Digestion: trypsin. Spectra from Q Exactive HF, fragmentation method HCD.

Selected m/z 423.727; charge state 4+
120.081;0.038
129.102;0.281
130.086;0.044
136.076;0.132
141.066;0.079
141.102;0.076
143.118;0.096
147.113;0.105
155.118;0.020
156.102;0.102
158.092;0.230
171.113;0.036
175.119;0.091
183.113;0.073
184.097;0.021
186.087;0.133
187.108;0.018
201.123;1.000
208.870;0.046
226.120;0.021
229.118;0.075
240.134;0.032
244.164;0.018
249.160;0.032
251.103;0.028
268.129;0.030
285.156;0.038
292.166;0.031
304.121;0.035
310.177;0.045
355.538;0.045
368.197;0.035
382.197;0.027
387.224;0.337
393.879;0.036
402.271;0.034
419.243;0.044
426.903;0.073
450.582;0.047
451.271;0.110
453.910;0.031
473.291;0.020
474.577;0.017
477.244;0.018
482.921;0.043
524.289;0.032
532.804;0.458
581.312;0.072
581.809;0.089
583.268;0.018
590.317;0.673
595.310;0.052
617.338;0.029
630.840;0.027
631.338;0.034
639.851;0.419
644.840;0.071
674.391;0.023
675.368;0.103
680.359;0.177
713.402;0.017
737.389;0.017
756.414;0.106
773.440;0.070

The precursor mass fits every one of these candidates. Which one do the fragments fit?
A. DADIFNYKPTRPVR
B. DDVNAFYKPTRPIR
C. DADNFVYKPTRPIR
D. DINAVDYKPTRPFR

The peptide is DINAVDYKPTRPFR (D). Matched b and y fragment ions: 1 for A, 1 for B, 1 for C and 14 for D.

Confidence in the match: secure, 99%
Assigned peaks: y1 (175.119), y3 (419.243), y6 (773.440), y6^2 (387.224), y7^2 (451.271), y8^2 (532.804), y8^3 (355.538), y9^2 (590.317), y9^3 (393.879), y10^2 (639.851), y10^3 (426.903), y11^2 (675.368), y11^3 (450.582), b2 (229.118), y1-NH3 (158.092), y6-NH3 (756.414), y8-NH3^2 (524.289), y9-H2O^2 (581.312), y10-H2O^2 (630.840), y10-NH3^2 (631.338), a2 (201.123), int. AV-CO (143.118), int. AV (171.113), int. NA (186.087), int. NAV (285.156), int. YK (292.166), F immonium (120.081), Y immonium (136.076), y9-H2O^2 iso1 (581.809)